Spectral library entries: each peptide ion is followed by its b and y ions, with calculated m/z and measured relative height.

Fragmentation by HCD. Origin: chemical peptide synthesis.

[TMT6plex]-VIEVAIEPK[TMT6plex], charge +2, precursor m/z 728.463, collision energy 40
329.239 (56) "b1"
376.276 (19) "y1"
442.323 (24) "b2"
473.328 (100) "y2"
571.365 (49) "b3"
602.371 (12) "y3"
670.434 (25) "b4"
715.455 (5) "y4"
741.471 (32) "b5"
786.492 (7) "y5"
854.555 (8) "b6"
885.561 (3) "y6"
983.597 (7) "b7"
1014.603 (2) "y7"
1127.687 (2) "y8"

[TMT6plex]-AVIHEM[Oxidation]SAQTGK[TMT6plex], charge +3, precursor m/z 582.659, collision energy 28
301.207 (3) "b1"
325.713 (29) "b4 2+"
376.276 (18) "y1"
390.234 (68) "b5 2+"
400.276 (6) "b2"
433.297 (71) "y2"
463.752 (76) "b6 2+"
507.268 (44) "b7 2+"
513.360 (26) "b3"
534.345 (100) "y3"
542.787 (59) "b8 2+"
548.779 (6) "y8 2+"
606.816 (74) "b9 2+"
617.308 (9) "y9 2+"
650.419 (35) "b4"
657.340 (21) "b10 2+"
662.403 (76) "y4"
685.850 (6) "b11 2+"
733.441 (32) "y5"
779.461 (15) "b5"
820.473 (38) "y6"
967.508 (9) "y7"

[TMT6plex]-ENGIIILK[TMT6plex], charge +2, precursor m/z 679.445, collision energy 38
359.213 (31) "b1"
376.276 (100) "y1"
473.256 (13) "b2"
489.360 (44) "y2"
530.277 (23) "b3"
602.444 (33) "y3"
643.361 (49) "b4"
715.528 (27) "y4"
756.445 (42) "b5"
869.529 (32) "b6"
885.633 (6) "y6"
982.613 (13) "b7"
999.676 (10) "y7"

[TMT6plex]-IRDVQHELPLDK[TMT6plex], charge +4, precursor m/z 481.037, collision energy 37
307.695 (5) "b3 2+"
326.861 (7) "b6 3+"
351.223 (17) "y4 2+"
357.229 (2) "b4 2+"
360.880 (4) "y7 3+"
369.875 (19) "b7 3+"
376.276 (45) "y1"
407.570 (9) "b8 3+"
407.765 (4) "y5 2+"
421.258 (33) "b5 2+"
489.788 (76) "b6 2+"
491.303 (76) "y2"
540.816 (15) "y7 2+"
554.309 (100) "b7 2+"
604.387 (39) "y3"
610.851 (27) "b8 2+"
614.382 (6) "b3"
701.440 (30) "y4"
713.451 (2) "b4"
814.524 (2) "y5"
841.509 (16) "b5"
978.568 (1) "b6"

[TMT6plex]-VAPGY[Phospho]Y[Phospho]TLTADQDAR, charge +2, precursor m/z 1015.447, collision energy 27
175.119 (10) "y1"
246.156 (37) "y2"
329.239 (47) "b1"
361.183 (3) "y3"
400.276 (100) "b2"
489.242 (23) "y4"
604.269 (8) "y5"
675.306 (6) "y6"
776.353 (10) "y7"
815.813 (6) "y13 2+"
851.331 (4) "y14 2+"
1040.409 (3) "b6"
1426.626 (4) "b10"
1533.566 (8) "y12"
1541.653 (9) "b11"
1630.619 (32) "y13"
1701.656 (10) "y14"
1784.738 (7) "b13"

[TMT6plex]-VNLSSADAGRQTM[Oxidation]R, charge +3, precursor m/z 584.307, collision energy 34
175.119 (19) "y1"
329.239 (10) "b1"
418.214 (100) "y7 2+"
423.202 (2) "y3"
443.282 (13) "b2"
475.727 (2) "y8 2+"
551.261 (4) "y4"
556.366 (14) "b3"
598.278 (1) "y11 2+"
600.830 (8) "b10 2+"
643.398 (8) "b4"
654.820 (1) "y12 2+"
664.860 (2) "b11 2+"
711.841 (5) "y13 2+"
715.383 (5) "b12 2+"
730.430 (6) "b5"
788.901 (6) "b13 2+"
801.467 (2) "b6"
916.494 (35) "b7"

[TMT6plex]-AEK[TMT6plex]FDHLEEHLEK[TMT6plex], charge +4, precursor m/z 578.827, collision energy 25
309.705 (5) "y3 2+"
376.276 (22) "y1"
378.234 (30) "y4 2+"
396.226 (5) "b6 3+"
433.920 (1) "b7 3+"
442.756 (37) "y5 2+"
476.934 (12) "b8 3+"
505.318 (74) "y2"
507.277 (6) "y6 2+"
519.949 (24) "b9 3+"
525.305 (50) "b5 2+"
563.819 (7) "y7 2+"
565.635 (100) "b10 3+"
593.835 (20) "b6 2+"
603.330 (49) "b11 3+"
618.402 (56) "y3"
628.352 (2) "y11 3+"
632.348 (32) "y8 2+"
646.344 (18) "b12 3+"
650.377 (11) "b7 2+"
671.367 (2) "y12 3+"
714.898 (68) "b8 2+"
755.461 (8) "y4"
779.419 (55) "b9 2+"
847.949 (9) "b10 2+"
884.504 (4) "y5"
1013.547 (2) "y6"

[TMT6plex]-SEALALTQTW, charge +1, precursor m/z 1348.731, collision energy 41
205.097 (2) "y1"
306.145 (2) "y2"
317.202 (20) "b1"
446.245 (83) "b2"
517.282 (100) "b3"
630.366 (67) "b4"
701.403 (37) "b5"
814.487 (5) "b6"

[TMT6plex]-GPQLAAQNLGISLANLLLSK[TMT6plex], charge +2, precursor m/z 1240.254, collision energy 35
287.192 (29) "b1"
376.276 (80) "y1"
463.308 (100) "y2"
512.303 (63) "b3"
576.392 (64) "y3"
625.387 (80) "b4"
689.476 (61) "y4"
696.424 (95) "b5"
767.461 (67) "b6"
802.560 (28) "y5"
895.520 (67) "b7"
916.603 (38) "y6"
987.640 (37) "y7"
1009.563 (76) "b8"
1100.724 (22) "y8"
1122.647 (49) "b9"
1179.668 (56) "b10"
1187.756 (67) "y9"
1292.752 (59) "b11"
1300.840 (13) "y10"
1357.862 (54) "y11"
1379.784 (28) "b12"
1470.946 (30) "y12"
1492.869 (16) "b13"
1563.906 (17) "b14"
1584.989 (30) "y13"
1677.948 (22) "b15"
1713.047 (18) "y14"
1784.084 (19) "y15"
1791.033 (10) "b16"
1855.121 (23) "y16"
1904.117 (11) "b17"

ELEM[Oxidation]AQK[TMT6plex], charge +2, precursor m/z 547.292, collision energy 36
243.134 (11) "b2"
372.177 (7) "b3"
376.276 (100) "y1"
504.334 (63) "y2"
575.371 (93) "y3"

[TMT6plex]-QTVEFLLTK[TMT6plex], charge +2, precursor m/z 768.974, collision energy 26
358.229 (100) "b1"
376.276 (71) "y1"
459.276 (52) "b2"
477.323 (79) "y2"
558.345 (61) "b3"
590.407 (69) "y3"
687.387 (80) "b4"
703.492 (45) "y4"
834.456 (50) "b5"
850.560 (57) "y5"
947.540 (56) "b6"
979.603 (56) "y6"
1060.624 (45) "b7"
1078.671 (28) "y7"
1161.672 (24) "b8"
1179.719 (62) "y8"

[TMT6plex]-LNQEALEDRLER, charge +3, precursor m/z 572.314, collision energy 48
175.119 (100) "y1"
287.177 (41) "y4 2+"
304.162 (17) "y2"
343.254 (66) "b1"
344.690 (20) "y5 2+"
409.212 (3) "y6 2+"
417.246 (47) "y3"
457.297 (82) "b2"
465.754 (2) "y7 2+"
501.272 (9) "y8 2+"
573.347 (6) "y4"
585.356 (50) "b3"
686.844 (2) "y11 2+"
688.374 (2) "y5"
714.398 (42) "b4"
785.435 (14) "b5"
898.520 (2) "b6"